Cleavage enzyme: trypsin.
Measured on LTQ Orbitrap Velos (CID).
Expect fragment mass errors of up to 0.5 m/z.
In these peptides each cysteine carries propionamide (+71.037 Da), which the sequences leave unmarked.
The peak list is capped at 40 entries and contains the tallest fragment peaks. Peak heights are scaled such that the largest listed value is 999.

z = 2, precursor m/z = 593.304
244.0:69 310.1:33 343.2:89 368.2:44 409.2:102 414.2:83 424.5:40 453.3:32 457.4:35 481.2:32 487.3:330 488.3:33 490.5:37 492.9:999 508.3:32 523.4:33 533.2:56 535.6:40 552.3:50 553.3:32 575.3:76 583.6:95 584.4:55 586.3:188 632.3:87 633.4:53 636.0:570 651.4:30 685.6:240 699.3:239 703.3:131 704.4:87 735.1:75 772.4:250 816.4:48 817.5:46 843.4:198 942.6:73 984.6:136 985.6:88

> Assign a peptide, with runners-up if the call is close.
DQVAWVPASGR
Confidence in the match: 0.99
Alternative assignments: none found

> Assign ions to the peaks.
244.0 b2+ | 343.2 b3+ | 414.2 b4+ | 487.3 y5+ | 488.3 y5+ isotope | 586.3 y6+ | 699.3 b6+ | 772.4 y7+ | 843.4 y8+ | 942.6 y9+

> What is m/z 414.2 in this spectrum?
m/z 414.2 is identified as b4+, representing the first 4 residues (DQVA), charge 1+.

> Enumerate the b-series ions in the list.
b2, b3, b4 and b6.

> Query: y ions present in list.
y5, y6, y7, y8 and y9.

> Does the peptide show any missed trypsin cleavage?
The peptide contains none.